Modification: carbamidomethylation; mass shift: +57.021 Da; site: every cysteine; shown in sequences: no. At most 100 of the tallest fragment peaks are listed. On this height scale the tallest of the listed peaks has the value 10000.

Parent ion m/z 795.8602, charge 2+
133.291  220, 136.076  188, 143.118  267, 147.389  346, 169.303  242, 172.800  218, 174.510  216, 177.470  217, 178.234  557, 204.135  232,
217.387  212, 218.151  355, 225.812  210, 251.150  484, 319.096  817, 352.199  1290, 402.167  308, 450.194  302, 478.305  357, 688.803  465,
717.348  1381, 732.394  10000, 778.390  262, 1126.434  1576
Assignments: 204.135 [y_2]; 352.199 [b_3]; 450.194 [y_4]; 688.803 [y_12²⁺]; 1126.434 [y_10]
Proposed peptides:
* TLHLTMDEAEMDGK [highly likely]
Modifications: none
Molecular formula: C65H107N17O25S2
Precursor mass error: -0.4 ppm
Intensity explained: 19%
Organism: Trichoplusia ni

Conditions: The study's record names Spodoptera frugiperda and Trichoplusia ni. Conditions of this sample: strain: High Five; material: cells; extract: tryptic peptides, high pH reversed-phase prefractionated; method: MaxQuant Andromeda peak list, HCD FTMS. Digestion was done with trypsin. Note that fragments of known charge are reported as if singly charged.